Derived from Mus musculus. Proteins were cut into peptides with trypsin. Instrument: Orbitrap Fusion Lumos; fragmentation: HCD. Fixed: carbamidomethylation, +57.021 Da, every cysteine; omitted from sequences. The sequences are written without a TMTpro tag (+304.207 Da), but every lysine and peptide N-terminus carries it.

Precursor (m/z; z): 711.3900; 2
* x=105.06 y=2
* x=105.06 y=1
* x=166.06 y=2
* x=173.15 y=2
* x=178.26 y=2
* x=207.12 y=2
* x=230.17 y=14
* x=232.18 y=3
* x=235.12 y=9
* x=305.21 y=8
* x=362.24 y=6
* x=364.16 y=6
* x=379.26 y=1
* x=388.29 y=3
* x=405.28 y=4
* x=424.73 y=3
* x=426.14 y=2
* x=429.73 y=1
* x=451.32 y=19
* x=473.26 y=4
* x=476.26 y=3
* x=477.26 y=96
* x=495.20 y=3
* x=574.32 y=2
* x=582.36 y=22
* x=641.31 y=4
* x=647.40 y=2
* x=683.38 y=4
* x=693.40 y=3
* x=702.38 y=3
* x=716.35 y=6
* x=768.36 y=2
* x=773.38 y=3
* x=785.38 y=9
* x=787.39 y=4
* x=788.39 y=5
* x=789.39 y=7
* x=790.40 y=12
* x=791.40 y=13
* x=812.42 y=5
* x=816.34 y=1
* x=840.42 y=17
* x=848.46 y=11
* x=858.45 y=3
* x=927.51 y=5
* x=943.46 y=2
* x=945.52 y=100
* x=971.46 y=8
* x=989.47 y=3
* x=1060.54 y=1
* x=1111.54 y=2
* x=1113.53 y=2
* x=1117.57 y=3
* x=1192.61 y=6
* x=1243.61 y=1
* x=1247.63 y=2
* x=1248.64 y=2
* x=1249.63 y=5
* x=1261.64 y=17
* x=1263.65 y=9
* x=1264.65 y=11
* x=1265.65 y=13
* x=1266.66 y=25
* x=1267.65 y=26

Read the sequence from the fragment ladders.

The precursor ion at m/z 711.3900 carries charge 2+, so its neutral mass is 1420.765 Da.

y ions, from the C-terminus, starting at water plus a proton (19.018):
y1 451.32: +432.30 = K(+304.21)
y2 582.36: +131.04 = M
y4 848.46: +266.10 = perhaps E + H (order unknown)
y5 945.52: +97.06 = P
y6 1060.54: +115.02 = D
Last y ion to MH+: 361.23 = G with the terminal +304.21

Beginning at a proton (1.007), read the b ions from the N-terminus:
b1 362.24: +361.23 = G with the terminal +304.21
b2 477.26: +115.02 = D
b3 574.32: +97.06 = P
b5 840.42: +266.10 = perhaps E + H (order unknown)
b6 971.46: +131.04 = M
Subtracting water and the last b ion from MH+: 432.30 = K(+304.21)

These steps get as far as GDP[266.10]MK, leaving the gaps open.

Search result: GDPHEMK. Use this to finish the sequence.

266.10 Da is HE, whose residues add up to 266.102.
Whole peptide: calculated 1420.763 Da, measured 1420.765.

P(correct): 99%
Peak annotations: 207.12 (internal-PH-CO) | 235.12 (internal-PH) | 305.21 (whole tag) | 362.24 (b(1)) | 364.16 (internal-PHE) | 424.73 (y(4)++) | 451.32 (y(1)) | 473.26 (y(5)++) | 477.26 (b(2)) | 495.20 (internal-PHEM) | 574.32 (b(3)) | 582.36 (y(2)) | 693.40 (y(3)-H2O) | 702.38 (precursor-H2O++) | 812.42 (a(5)) | 840.42 (b(5)) | 848.46 (y(4)) | 927.51 (y(5)-H2O) | 943.46 (a(6)) | 945.52 (y(5)) | 971.46 (b(6)) | 1060.54 (y(6))